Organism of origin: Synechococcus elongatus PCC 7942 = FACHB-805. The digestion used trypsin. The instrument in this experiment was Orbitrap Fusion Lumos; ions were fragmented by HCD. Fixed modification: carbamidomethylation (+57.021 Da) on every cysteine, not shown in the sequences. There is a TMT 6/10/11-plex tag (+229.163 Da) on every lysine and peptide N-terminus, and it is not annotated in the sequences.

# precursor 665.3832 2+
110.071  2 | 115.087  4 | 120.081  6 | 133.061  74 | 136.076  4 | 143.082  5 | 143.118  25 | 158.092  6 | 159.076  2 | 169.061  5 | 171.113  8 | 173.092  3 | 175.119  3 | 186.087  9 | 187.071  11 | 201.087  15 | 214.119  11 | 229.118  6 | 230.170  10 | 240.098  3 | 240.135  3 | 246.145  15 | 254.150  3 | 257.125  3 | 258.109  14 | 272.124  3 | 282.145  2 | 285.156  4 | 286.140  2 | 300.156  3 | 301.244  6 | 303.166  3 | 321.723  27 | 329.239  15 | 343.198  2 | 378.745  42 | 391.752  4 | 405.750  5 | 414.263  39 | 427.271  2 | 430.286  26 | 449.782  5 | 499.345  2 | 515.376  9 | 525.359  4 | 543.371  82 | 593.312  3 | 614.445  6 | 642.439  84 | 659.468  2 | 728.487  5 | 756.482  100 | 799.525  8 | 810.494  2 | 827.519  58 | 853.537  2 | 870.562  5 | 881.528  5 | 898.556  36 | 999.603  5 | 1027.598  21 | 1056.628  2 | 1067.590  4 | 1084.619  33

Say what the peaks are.
115.087: internal AA-28 | 133.061: y(1) | 143.082: internal AA | 143.118: internal GL-28 | 158.092: internal NA-28 | 159.076: internal EG-28 | 169.061: internal EG-18 | 171.113: internal GL | 173.092: internal AE-28 | 186.087: internal NA | 187.071: internal EG | 201.087: internal AE | 214.119: internal VN | 229.118: y(2)-17 | 230.170: whole tag | 240.098: internal AEG-18 | 246.145: y(2) | 257.125: internal NAA | 258.109: internal AEG | 272.124: internal AAE | 282.145: internal EGL-18 | 285.156: y(3)-18 | 286.140: y(3)-17 | 300.156: internal EGL | 301.244: a(1) | 303.166: y(3) | 329.239: b(1) | 430.286: b(2) | 515.376: a(3) | 525.359: b(3)-18 | 543.371: b(3) | 614.445: a(4) | 642.439: b(4) | 728.487: a(5) | 756.482: b(5) | 799.525: a(6) | 810.494: b(6)-17 | 827.519: b(6) | 870.562: a(7) | 881.528: b(7)-17 | 898.556: b(7) | 999.603: a(8) | 1027.598: b(8) | 1056.628: a(9) | 1067.590: b(9)-17 | 1084.619: b(9)

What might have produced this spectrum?
VTLVNAAEGLN
How sure: very strong, 99%

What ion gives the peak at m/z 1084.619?
The m/z 1084.619 peak is b(9), meaning the first 9 residues (VTLVNAAEG), charge 1+.

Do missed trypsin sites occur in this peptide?
None were missed.